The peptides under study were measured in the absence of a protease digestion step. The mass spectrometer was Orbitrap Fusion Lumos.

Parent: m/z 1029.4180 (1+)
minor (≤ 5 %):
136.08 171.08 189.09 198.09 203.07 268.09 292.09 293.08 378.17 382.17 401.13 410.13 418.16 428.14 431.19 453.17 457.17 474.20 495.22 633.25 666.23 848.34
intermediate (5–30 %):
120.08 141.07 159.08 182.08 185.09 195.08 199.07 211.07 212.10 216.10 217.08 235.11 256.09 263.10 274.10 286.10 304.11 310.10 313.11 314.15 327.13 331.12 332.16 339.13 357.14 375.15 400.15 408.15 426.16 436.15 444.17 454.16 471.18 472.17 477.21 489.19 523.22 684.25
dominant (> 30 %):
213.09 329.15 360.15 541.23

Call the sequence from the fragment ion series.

The precursor at m/z 1029.4180, charge 1+, has a neutral mass of 1028.411 Da.

y ions, from the C-terminus, starting at water plus a proton (19.018):
y1 182.08: +163.06 = Y
y2 329.15: +147.07 = F
y3 444.17: +115.02 = D
y4 541.23: +97.06 = P
From: last y ion; to: whole peptide (MH+); difference: 488.19 = a gap (residues unknown)

b-ion ladder, read starting at the N-terminus, from a single proton (1.007):
b2 159.08: +158.07 = a gap that fits A + S, or G + T (order open)
b3 274.10: +115.02 = D
b4 375.15: +101.05 = T
b5 489.19: +114.04 = N
b ion 848.34: +359.15 = a gap (residues unknown)
Taking water and the last b ion from MH+ leaves 163.07 = Y

These singly charged ions give only part of the sequence: (158.07 Da)DTNPDFY.

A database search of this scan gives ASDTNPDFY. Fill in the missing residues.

- AS: calculated 158.069, observed 158.07
Whole peptide: calculated 1028.409 Da, measured 1028.411.

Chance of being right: 0.99
Peaks accounted for:
m/z 360.15: internal PDF
m/z 541.23: y4
m/z 329.15: y2
m/z 120.08: immonium F
m/z 357.14: b4-H2O
m/z 444.17: y3
m/z 426.16: y3-H2O
m/z 375.15: b4
m/z 472.17: b5-NH3
m/z 523.22: y4-H2O
m/z 286.10: internal SDT-H2O
m/z 471.18: b5-H2O
m/z 313.11: internal DTN-H2O
m/z 489.19: b5
m/z 304.11: internal SDT
m/z 274.10: b3
m/z 327.13: internal NPD
m/z 182.08: y1
m/z 159.08: b2
m/z 331.12: internal DTN
m/z 684.25: b7-NH3
m/z 474.20: internal NPDF
m/z 418.16: internal SDTN
m/z 848.34: b8
m/z 136.08: immonium Y